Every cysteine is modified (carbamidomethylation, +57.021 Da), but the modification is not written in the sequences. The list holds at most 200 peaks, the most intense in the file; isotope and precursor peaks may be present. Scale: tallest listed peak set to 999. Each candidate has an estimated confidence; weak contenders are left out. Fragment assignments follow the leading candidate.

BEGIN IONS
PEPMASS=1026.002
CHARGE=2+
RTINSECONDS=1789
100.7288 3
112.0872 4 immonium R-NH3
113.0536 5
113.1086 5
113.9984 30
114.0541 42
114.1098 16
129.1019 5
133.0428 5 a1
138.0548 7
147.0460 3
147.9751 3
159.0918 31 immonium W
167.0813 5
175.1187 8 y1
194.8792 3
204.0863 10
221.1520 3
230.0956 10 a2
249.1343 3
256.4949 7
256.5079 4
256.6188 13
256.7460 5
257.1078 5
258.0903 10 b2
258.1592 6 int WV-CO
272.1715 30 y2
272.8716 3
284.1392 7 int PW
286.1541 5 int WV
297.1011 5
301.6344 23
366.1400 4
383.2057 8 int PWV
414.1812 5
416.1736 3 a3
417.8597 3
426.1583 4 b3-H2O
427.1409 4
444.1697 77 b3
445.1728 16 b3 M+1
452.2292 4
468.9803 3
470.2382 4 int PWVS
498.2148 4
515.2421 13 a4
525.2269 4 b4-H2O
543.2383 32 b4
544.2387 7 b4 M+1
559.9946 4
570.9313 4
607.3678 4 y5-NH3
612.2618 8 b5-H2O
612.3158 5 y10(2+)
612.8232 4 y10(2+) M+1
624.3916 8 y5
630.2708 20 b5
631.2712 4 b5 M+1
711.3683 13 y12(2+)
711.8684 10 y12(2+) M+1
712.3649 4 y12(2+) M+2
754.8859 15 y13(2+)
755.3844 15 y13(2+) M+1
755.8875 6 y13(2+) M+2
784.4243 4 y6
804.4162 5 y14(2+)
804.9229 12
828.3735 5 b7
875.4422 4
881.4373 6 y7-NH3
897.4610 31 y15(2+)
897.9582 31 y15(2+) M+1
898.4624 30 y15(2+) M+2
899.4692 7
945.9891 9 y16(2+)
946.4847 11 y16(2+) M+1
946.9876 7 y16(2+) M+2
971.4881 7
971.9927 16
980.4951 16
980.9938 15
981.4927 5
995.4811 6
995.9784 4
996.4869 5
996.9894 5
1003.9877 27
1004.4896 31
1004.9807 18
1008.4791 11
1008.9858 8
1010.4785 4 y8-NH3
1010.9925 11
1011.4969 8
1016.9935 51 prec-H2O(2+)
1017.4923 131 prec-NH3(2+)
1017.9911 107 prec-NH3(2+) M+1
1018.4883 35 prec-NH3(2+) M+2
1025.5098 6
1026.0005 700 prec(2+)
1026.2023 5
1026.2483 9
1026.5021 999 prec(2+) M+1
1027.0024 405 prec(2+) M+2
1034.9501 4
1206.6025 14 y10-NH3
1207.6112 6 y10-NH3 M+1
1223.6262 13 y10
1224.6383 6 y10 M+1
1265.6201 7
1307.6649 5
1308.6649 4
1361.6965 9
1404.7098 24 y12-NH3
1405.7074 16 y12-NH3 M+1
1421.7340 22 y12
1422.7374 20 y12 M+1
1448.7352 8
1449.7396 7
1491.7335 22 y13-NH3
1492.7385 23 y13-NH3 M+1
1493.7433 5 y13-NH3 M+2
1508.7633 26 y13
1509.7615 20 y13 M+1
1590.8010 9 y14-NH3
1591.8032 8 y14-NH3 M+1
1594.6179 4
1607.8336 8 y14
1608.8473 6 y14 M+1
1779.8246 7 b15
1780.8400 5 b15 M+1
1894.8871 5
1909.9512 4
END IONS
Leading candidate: CPWVSPTPVENCPVRPR, confident, 99%
Mods: only the fixed ones | Elemental formula: C89H139N27O25S2 | Neutral mass: 2049.989 Da | Order not shown by the fragments: P6-T7, P8-N11, P13-R15

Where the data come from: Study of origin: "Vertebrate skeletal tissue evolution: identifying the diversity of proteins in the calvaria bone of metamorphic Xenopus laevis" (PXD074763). The sample is from Xenopus laevis. The sample: material: calvaria bone (frontoparietal); time: stage NF60 (metamorphic tadpole). The protease used was trypsin. Fragmentation: HCD; instrument: Q Exactive HF-X.